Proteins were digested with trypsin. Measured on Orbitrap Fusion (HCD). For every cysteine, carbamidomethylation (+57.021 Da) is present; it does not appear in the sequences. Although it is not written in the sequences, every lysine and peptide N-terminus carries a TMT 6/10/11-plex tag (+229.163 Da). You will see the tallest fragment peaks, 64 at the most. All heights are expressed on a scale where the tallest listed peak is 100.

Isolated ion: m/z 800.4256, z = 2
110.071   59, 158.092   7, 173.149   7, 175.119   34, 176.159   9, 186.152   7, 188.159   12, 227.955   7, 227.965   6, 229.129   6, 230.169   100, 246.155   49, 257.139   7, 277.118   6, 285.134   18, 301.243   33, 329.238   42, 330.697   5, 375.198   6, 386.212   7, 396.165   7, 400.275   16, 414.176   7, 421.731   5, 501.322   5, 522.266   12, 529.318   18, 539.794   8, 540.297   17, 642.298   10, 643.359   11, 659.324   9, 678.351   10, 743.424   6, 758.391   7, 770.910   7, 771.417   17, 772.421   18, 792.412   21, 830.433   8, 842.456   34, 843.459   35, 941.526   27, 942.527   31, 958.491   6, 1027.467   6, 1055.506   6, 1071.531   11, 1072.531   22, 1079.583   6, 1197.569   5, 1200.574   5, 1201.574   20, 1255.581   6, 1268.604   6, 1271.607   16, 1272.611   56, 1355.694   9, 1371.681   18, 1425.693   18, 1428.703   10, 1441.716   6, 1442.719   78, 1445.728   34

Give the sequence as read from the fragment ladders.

The precursor m/z of 800.4256 at charge 2+ translates to a neutral mass of 1598.837 Da.

Take water plus a proton (19.018) as the start and read the y series from the C-terminus:
y1 175.119: +156.101 = R
y2 246.155: +71.036 = A
y3 375.198: +129.043 = E
y4 522.266: +147.068 = F
y5 659.324: +137.058 = H
y6 758.391: +99.067 = V
y(n) 1071.531: +313.140 = residues not identified by this step
y(n) 1200.574: +129.043 = E
y(n) 1271.607: +71.033 = A
End of the y ladder to MH+: 328.24 = V with the terminal +229.16

b series | from N-terminus | start H+ (1.007):
b1 329.238: +328.231 = V with the terminal +229.16
b2 400.275: +71.037 = A
b3 529.318: +129.043 = E
b4 643.359: +114.041 = N
b5 771.417: +128.058 = Q
b6 842.456: +71.039 = A
b7 941.526: +99.070 = V

It matches VAENQAVHFEAR, which is 1598.837 Da by calculation.

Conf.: high
Peak assignments: 175.12 (y1), 246.16 (y2), 375.20 (y3), 522.27 (y4), 659.32 (y5), 758.39 (y6), 1071.53 (y9), 1200.57 (y10), 1271.61 (y11), 329.24 (b1), 400.28 (b2), 529.32 (b3), 643.36 (b4), 771.42 (b5), 842.46 (b6), 941.53 (b7), 539.79 (b8^2+), 158.09 (y1-17), 229.13 (y2-17), 642.30 (y5-17), 301.24 (a1), 501.32 (a3), 743.42 (a5), 396.17 (int. HFE-18), 414.18 (int. HFE), 110.07 (H immonium), 230.17 (whole tag), 843.46 (b6 M+1), 942.53 (b7 M+1)